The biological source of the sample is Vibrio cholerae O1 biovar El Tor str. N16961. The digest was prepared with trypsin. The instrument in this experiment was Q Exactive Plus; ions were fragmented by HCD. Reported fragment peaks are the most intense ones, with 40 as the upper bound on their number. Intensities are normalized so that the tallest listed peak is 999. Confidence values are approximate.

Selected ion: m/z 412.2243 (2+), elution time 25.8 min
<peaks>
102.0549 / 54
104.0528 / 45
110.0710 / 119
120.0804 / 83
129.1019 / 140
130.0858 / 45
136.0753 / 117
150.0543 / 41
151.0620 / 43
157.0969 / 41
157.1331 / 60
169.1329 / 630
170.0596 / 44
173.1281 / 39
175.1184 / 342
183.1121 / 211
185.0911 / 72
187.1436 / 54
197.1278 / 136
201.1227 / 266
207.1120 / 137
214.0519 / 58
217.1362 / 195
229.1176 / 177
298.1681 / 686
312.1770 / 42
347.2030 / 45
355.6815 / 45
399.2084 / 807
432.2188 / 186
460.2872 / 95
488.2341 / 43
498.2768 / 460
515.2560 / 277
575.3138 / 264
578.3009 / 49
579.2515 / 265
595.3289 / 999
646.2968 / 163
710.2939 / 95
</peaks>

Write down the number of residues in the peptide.
7 residues long.

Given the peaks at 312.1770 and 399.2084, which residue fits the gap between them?
Spacing 87.0314 -> serine (S), residue mass 87.0320.

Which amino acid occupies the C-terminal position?
Arginine, symbol R.

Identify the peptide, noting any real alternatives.
LDPVSHR 99%

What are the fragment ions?
595.33,y_5
399.21,y_3
298.17,y_5++
169.13,PV-CO internal
498.28,y_4
175.12,y_1
201.12,a_2
229.12,b_2
197.13,PV internal
110.07,H immonium
578.30,y_5-NH3
355.68,y_6++
312.18,y_2

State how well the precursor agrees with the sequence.
The theoretical m/z is 412.2247, which gives an error of -0.9 ppm.

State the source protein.
Phosphate regulon transcriptional regulatory protein PhoB (VC_0719, Q9KU11), residues 139 to 145.